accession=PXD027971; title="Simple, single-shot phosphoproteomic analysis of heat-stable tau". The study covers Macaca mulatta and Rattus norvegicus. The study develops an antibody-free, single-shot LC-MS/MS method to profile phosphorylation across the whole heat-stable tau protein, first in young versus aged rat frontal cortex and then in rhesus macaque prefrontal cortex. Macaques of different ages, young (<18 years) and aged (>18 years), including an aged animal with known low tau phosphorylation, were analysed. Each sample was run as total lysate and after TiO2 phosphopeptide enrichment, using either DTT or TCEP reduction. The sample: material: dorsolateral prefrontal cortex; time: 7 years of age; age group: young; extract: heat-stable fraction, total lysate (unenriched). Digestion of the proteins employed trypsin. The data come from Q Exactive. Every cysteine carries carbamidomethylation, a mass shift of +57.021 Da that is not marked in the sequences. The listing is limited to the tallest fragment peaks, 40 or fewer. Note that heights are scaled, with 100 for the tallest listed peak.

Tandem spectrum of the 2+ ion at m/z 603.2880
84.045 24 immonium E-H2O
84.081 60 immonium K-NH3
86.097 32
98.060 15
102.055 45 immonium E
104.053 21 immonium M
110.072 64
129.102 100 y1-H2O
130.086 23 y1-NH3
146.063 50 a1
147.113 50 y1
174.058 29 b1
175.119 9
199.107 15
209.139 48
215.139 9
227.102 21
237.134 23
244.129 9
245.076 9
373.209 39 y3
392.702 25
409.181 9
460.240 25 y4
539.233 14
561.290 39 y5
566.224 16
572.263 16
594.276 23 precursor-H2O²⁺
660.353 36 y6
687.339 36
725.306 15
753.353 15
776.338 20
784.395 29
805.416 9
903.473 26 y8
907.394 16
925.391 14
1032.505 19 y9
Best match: [Acetyl]-MEDKVTSPEK 0.99
Formula: C50H84N12O20S
Calculated monoisotopic mass: 1204.5646 Da
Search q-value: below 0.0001
Observed mass: 1204.561 Da